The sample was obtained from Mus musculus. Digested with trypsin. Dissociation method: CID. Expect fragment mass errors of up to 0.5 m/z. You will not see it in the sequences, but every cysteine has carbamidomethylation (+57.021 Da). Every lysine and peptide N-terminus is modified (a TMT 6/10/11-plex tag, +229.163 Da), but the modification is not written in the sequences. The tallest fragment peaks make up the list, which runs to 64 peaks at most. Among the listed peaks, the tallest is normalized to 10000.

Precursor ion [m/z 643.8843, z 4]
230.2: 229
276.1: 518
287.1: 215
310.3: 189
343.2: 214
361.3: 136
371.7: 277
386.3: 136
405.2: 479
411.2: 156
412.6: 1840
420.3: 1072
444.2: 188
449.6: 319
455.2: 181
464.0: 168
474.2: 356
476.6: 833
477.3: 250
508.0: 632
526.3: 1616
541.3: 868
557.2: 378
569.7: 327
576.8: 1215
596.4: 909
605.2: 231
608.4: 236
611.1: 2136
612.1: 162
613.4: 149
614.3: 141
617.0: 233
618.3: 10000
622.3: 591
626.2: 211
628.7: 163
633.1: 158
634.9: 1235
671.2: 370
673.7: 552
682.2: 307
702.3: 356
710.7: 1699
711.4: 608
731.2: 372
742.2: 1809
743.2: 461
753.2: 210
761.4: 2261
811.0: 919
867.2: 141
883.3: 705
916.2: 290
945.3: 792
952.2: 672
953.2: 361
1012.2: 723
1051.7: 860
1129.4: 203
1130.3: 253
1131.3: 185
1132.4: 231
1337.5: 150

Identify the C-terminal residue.
It is lysine (K).

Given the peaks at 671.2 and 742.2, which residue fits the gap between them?
The distance between the peaks is 71.0, which fits the residue mass of alanine (A), 71.0.

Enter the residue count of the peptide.
The peptide is 20 residues long.

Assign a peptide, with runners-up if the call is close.
1. AGLAEAPLVTGQPGPGHGKK - confident

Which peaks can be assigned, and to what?
569.7 = y7++, 618.3 = y8++, 710.7 = y10++, 761.4 = y11++, 508.0 = y11+++, 811.0 = y12++, 916.2 = y14++, 611.1 = y14+++, 634.9 = y15+++, 1051.7 = y17++, 671.2 = b5, 742.2 = b6, 420.3 = b7++, 476.6 = b8++, 526.3 = b9++, 576.8 = b10++, 596.4 = b11-H2O++, 541.3 = y6++ or y12+++, 743.2 = b6 isotope

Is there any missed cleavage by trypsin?
Count: 1. Location: after K19.

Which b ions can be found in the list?
b5, b6, b7, b8, b9 and b10.

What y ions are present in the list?
y7, y8, y10, y11, y12, y14, y15 and y17.